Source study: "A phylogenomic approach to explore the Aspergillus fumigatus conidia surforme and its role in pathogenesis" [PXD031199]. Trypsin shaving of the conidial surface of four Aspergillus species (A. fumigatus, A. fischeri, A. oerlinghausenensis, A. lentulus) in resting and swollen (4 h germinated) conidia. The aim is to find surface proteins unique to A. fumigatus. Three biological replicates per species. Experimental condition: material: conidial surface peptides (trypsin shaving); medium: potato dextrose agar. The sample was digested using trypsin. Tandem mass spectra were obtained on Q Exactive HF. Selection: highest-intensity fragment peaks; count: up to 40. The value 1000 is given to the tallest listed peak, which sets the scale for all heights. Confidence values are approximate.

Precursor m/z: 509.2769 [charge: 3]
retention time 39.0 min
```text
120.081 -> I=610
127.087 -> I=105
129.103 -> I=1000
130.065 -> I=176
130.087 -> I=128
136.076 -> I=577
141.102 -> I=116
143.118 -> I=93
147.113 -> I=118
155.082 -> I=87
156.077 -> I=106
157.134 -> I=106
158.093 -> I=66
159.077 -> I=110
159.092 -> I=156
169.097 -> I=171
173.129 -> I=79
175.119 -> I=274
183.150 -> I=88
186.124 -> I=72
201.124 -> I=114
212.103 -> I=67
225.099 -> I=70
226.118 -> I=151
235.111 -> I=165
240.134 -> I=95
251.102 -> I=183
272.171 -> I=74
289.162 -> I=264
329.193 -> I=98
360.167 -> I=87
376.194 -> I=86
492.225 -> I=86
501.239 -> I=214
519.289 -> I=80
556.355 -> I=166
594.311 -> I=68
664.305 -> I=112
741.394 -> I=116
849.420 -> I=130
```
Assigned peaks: 175.119 y1, 289.162 y3, 501.239 y5, 664.305 y6, 849.420 y8, 594.311 y12^2, 158.093 y1-NH3, 143.118 a2, 226.118 int GPA, 240.134 int PAA, 136.076 imm(Y)
Suggested sequence: LGPAAGPLGKYPDGGR, 0.90
Monoisotopic mass: 1524.8049 Da | Intensity explained: 31% | Bond coverage: 6 of 15 | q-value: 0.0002 | Measured neutral mass: 1524.809 Da | Cleavage: one end was not made by the enzyme | Order not fixed by the main ion series: L1-A4, A5-L8, G9-K10, P12-D13